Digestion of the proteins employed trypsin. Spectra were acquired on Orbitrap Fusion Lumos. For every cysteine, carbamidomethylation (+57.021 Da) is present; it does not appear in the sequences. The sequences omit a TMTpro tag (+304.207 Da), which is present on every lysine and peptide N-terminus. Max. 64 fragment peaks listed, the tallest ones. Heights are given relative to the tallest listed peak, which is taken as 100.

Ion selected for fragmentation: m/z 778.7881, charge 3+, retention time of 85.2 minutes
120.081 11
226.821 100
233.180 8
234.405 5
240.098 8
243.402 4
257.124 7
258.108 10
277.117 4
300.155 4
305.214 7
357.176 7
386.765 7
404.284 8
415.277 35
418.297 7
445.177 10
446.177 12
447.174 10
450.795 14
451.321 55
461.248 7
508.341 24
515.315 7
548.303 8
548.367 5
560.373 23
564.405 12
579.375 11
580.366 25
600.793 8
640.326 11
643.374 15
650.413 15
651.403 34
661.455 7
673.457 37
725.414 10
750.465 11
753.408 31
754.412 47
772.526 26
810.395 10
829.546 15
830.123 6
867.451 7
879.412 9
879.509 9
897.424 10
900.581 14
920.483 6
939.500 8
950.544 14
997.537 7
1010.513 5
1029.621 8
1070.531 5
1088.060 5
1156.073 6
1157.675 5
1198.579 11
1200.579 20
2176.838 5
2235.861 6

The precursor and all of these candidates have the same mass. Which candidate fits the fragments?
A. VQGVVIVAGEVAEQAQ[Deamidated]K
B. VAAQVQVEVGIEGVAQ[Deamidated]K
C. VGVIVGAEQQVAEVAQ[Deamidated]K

Select C (VGVIVGAEQQVAEVAQ[Deamidated]K). Matched b and y ions stand at 5 for A, 5 for B and 15 for C.

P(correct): 98%
Ion assignments: int(GAE-18) at 240.098, int(GAE) at 258.108, int(VAE) at 300.155, cleaved tag at 305.214, int(VGAE) at 357.176, b1 at 404.284, y1 at 451.321, b3 at 560.373, y2 at 580.366, y3 at 651.403, b4 at 673.457, y4 at 750.465, y11^2 at 753.408, b5 at 772.526, b6 at 829.546, y5 at 879.509, b7 at 900.581, y6 at 950.544, b8 at 1029.621, b9 at 1157.675